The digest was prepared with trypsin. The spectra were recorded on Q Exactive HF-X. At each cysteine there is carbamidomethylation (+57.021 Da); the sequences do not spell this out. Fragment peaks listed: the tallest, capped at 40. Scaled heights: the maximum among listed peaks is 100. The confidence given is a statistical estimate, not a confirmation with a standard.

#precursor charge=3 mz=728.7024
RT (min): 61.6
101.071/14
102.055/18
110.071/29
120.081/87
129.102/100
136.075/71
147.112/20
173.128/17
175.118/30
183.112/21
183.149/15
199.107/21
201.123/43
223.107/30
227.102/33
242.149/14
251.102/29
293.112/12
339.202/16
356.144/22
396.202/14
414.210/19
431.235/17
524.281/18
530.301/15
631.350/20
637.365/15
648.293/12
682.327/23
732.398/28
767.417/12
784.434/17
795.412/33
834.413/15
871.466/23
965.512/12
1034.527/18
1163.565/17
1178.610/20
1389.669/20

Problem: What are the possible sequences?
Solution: HLYPNGLPEEYSFLTTFR (prob. 90%)

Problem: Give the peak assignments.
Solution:
120.081  imm. F
136.075  imm. Y
227.102  int PE
795.412  b(7)
223.107  int YS-CO
175.118  y(1)
251.102  int YS
110.071  imm. H
682.327  b(6)
871.466  y(7)
356.144  int PEE
199.107  int PE-CO
1389.669  y(11)
414.210  b(3)
524.281  y(4)
1034.527  y(8)
102.055  imm. E
784.434  y(6)
1163.565  y(9)
637.365  y(5)
396.202  b(3)-H2O
767.417  a(7)
293.112  int EY